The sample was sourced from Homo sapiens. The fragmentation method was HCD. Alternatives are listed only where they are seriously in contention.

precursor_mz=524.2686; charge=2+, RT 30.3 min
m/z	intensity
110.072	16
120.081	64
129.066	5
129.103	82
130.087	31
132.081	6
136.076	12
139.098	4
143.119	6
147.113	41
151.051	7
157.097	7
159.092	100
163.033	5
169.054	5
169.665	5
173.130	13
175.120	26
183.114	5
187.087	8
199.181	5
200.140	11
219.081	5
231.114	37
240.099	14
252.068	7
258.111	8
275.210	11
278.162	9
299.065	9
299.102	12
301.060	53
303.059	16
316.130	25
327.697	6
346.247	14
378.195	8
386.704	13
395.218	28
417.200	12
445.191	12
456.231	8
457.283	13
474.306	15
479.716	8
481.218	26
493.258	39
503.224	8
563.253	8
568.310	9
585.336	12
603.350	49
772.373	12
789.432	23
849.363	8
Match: (-17.03)-QFWEQAKK, probability 99%
Formula: C50H70N12O13 | Precursor error: +3.9 ppm | Protein match: Drebrin (DBN1, Q16643) | Location: 179-186 | Order taken from the database: Q1-F2
Annotation:
- F immonium, 120.081
- y1-H2O, 129.103
- y1-NH3, 130.087
- y1, 147.113
- W immonium, 159.092
- AK internal, 200.140
- a2, 231.114
- EQ-H2O internal, 240.099
- EQ internal, 258.111
- y2, 275.210
- WE internal, 316.130
- y3, 346.247
- y6-NH3^2+, 386.704
- y6^2+, 395.218
- a3, 417.200
- b3, 445.191
- y4-NH3, 457.283
- y4, 474.306
- y5-H2O, 585.336
- y5, 603.350
- y6, 789.432